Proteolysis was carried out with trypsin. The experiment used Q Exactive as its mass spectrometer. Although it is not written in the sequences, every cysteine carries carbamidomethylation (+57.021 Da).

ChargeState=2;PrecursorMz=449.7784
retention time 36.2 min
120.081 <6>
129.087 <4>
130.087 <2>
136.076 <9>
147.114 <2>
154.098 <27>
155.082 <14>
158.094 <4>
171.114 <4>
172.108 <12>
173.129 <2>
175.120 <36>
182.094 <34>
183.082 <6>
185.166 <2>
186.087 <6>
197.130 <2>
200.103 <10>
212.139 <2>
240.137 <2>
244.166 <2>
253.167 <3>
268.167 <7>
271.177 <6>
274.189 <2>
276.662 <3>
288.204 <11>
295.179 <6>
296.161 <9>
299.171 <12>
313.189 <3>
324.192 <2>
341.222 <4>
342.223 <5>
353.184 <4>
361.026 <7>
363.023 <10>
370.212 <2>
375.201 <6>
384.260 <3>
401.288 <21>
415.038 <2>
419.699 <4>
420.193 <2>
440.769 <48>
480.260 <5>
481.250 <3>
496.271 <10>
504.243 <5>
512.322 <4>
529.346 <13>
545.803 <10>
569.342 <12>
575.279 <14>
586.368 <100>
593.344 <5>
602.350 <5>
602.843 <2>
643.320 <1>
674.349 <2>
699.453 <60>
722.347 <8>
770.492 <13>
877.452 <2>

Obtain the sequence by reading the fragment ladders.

The precursor ion at m/z 449.7784 carries charge 2+, so its neutral mass is 897.542 Da.

With water plus a proton (19.018) as the starting point, the y ladder from the C-terminus reads:
y1 175.120: +156.102 = R
y2 288.204: +113.084 = L/I
y3 401.288: +113.084 = L/I
y4 529.346: +128.058 = Q
y5 586.368: +57.022 = G
y6 699.453: +113.085 = L/I
y7 770.492: +71.039 = A
Delta mass, final y ion to intact peptide (MH+): 128.06 = Q

Starting from a proton (1.007), the b series reads from the N-terminus:
b2 200.103: +199.096 = a gap that may be A + Q (this step gives no order)
b3 313.189: +113.086 = L/I
b4 370.212: +57.023 = G

Record: peptide QAIGQIIR, matched; mass 897.540 Da, calculated. These steps cannot tell L from I.

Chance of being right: 99%
Explained peaks: 175.12 is y1, 288.20 is y2, 401.29 is y3, 529.35 is y4, 586.37 is y5, 699.45 is y6, 770.49 is y7, 200.10 is b2, 313.19 is b3, 370.21 is b4, 158.09 is y1-NH3, 271.18 is y2-NH3, 384.26 is y3-NH3, 512.32 is y4-NH3, 569.34 is y5-NH3, 182.09 is b2-H2O, 295.18 is b3-H2O, 296.16 is b3-NH3, 353.18 is b4-NH3, 480.26 is b5-H2O, 593.34 is b6-H2O, 172.11 is a2, 440.77 is p-H2O^2, 171.11 is int IG, 186.09 is int GQ, 299.17 is int IGQ